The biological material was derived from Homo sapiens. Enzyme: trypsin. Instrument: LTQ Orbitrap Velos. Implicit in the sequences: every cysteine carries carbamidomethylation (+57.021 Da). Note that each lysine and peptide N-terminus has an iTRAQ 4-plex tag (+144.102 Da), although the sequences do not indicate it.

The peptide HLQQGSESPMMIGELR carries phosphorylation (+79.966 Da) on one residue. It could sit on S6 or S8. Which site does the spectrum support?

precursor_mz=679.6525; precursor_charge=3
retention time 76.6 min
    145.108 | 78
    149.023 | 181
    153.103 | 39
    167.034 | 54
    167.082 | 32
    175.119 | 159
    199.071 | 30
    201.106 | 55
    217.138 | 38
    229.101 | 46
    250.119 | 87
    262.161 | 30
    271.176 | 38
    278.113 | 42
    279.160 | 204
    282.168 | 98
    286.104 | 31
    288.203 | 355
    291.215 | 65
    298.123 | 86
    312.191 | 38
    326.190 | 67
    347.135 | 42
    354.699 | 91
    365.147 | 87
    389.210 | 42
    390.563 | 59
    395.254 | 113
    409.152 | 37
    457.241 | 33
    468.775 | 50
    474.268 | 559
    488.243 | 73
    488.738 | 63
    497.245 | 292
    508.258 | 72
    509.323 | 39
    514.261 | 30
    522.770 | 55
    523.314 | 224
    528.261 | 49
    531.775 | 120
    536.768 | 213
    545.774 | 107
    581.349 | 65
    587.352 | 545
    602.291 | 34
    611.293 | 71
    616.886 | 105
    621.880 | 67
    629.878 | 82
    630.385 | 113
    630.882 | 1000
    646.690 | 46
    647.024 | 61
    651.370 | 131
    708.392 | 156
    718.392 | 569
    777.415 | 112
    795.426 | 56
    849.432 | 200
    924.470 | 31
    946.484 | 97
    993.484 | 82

Site = S8; peptide = HLQQGSES[Phospho]PMMIGELR. The ion evidence from b6 at 795.426 and b7 at 924.470 matches a modified S8 and not a modification on S6.

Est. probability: 0.98
Marked peaks: 175.119: y1 +R, 288.203: y2 +L, 474.268: y4 +GE, 587.352: y5 +I, 718.392: y6 +M, 849.432: y7 +M, 946.484: y8 +P, 282.168: b1 +H, 395.254: b2 +L, 523.314: b3 +Q, 262.161: b3^2+, 651.370: b4 +Q, 326.190: b4^2+, 708.392: b5 +G, 354.699: b5^2+, 795.426: b6 +S, 924.470: b7 +E, 271.176: y2-17, 457.241: y4-17, 508.258: y9-98^2+, 777.415: b6-18, 389.210: b6-18^2+, 993.484: b8-98, 497.245: b8-98^2+, 545.774: b9-98^2+, 611.293: b10-98^2+, 201.106: int. PM-28, 229.101: int. PM, 145.108: cleaved tag